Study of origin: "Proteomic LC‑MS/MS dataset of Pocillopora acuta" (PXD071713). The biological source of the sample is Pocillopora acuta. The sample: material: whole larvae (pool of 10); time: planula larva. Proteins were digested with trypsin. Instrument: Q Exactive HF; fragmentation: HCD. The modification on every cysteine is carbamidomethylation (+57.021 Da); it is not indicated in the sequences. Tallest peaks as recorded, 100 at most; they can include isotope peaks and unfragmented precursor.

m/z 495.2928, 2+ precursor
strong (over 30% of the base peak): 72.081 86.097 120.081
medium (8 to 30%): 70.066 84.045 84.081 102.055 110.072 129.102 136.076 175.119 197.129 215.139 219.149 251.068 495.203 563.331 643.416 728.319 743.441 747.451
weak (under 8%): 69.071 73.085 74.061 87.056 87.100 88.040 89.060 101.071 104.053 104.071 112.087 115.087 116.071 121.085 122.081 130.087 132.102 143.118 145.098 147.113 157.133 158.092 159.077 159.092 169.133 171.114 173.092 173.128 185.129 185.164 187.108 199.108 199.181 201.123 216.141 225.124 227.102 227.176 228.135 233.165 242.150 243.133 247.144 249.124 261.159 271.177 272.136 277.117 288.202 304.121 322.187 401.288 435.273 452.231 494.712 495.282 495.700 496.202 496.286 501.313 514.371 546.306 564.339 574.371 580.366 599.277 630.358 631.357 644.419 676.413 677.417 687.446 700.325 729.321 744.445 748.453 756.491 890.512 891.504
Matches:
  ELALQIFR (prob. 0.99)
Mods: none | Theoretical neutral mass: 988.5706 Da | Error: +0.5 ppm | Intensity explained: 42%
Peaks accounted for: 86.097 is L/I immonium, 120.081 is F immonium, 175.119 is y1+, 215.139 is a2+, 102.055 is a1+, 563.331 is y4+, 747.451 is y6+, 84.045 is E-H2O immonium, 243.133 is b2+, 676.413 is y5+, 87.100 is L/I immonium isotope, 435.273 is y3+, 322.187 is y2+, 748.453 is y6+ isotope, 101.071 is Q immonium, 564.339 is y4+ isotope, 677.417 is y5+ isotope, 546.306 is y4-NH3+, 225.124 is b2-H2O+, 121.085 is F immonium isotope, 112.087 is R-NH3 immonium, 158.092 is y1-NH3+, 216.141 is a2+ isotope